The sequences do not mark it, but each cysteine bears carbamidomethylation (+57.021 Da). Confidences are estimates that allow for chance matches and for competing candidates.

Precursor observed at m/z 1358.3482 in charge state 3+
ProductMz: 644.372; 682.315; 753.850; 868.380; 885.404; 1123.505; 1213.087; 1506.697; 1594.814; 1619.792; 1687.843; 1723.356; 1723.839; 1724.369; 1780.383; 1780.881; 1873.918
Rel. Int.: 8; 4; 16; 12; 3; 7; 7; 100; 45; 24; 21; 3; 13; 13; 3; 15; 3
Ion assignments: 644.372 = y6, 682.315 = b7-NH3, 753.850 = y14²⁺, 868.380 = b9-NH3, 885.404 = b9, 1506.697 = y14, 1594.814 = y29²⁺, 1619.792 = y15, 1687.843 = y31²⁺, 1723.356 = y32²⁺, 1780.383 = y33²⁺
What it could be:
1. TNLGQNAGEPNLLDVLSPDKYTILPNTAGCFDAVEAVR - 0.60
2. other - 0.40

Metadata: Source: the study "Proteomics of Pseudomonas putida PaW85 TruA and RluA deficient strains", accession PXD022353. organism=Pseudomonas putida KT2440. Recorded for this sample: strain: PaW85 (KT2440 isogenic); material: whole cells; genotype: truA deletion; medium: M9 glucose + casamino acids; time: mid-log phase. The peptides come from proteins digested with trypsin. Spectrometer: LTQ Orbitrap XL.